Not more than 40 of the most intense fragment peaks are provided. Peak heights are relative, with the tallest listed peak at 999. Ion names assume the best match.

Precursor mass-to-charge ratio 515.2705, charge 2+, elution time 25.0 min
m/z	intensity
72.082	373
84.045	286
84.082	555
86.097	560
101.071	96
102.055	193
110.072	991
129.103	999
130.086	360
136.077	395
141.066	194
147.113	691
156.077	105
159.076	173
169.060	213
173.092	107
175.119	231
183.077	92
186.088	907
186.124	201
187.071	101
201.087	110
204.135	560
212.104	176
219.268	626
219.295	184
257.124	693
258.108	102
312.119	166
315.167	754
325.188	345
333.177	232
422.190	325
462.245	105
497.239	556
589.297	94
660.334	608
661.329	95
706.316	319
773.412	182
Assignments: y1 +K at 147.113, y2 +E[Carbamidomethyl] at 333.177, y5 +NAA at 589.297, y6 +A at 660.334, y7 +I at 773.412, b2 +AN at 186.088, b3 +A at 257.124, y1-H2O at 129.103, y1-NH3 at 130.086, y2-H2O at 315.167, b2-NH3 at 169.060, imm(K-NH3) at 84.082, imm(L/I) at 86.097
Possible sequences:
#1 ANAIANAAE[Carbamidomethyl]K - likely
Measured neutral mass: 1028.526 Da

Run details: The sample is from Drosophila melanogaster. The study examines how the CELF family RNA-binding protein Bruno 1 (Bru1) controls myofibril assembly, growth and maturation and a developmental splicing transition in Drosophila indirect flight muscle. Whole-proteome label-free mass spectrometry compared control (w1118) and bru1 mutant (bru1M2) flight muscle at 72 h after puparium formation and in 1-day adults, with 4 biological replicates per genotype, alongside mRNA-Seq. Digestion: trypsin. Mass spectrometer Q Exactive HF, fragmentation HCD.